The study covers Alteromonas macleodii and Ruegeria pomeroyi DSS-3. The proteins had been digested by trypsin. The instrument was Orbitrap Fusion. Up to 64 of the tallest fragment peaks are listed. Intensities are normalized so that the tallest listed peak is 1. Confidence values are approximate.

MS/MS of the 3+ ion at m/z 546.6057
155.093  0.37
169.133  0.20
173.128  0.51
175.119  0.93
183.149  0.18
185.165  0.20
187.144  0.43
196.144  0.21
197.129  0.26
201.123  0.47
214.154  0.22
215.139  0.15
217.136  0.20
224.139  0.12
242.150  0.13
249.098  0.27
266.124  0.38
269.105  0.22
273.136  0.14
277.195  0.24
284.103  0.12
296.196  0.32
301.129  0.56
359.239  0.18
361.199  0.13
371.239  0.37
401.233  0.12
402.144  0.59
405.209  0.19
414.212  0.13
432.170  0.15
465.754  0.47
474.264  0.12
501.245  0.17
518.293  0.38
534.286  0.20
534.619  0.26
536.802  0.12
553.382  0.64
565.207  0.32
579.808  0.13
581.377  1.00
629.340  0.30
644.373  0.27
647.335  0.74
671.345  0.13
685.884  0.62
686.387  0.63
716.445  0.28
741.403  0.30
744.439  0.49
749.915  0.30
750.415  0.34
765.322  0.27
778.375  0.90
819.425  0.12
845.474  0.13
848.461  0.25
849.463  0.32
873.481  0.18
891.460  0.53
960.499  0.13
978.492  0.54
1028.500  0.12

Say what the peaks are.
187.14 a2; 197.13 b2-H2O; 215.14 b2; 371.24 b3; 402.14 y3; 414.21 int LYH; 432.17 int YHM; 501.25 int SLYH; 553.38 a5; 565.21 y4; 581.38 b5; 716.45 a6; 744.44 b6; 765.32 y6; 873.48 b7

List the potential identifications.
- TLRPIYESLYHMD	99%
Another precursor seems to contribute: LSLMELTER [z=2] - 175.12 y1; 201.12 b2; 405.21 y3; 518.29 y4; 647.34 y5; 778.38 y6; 891.46 y7; 978.49 y8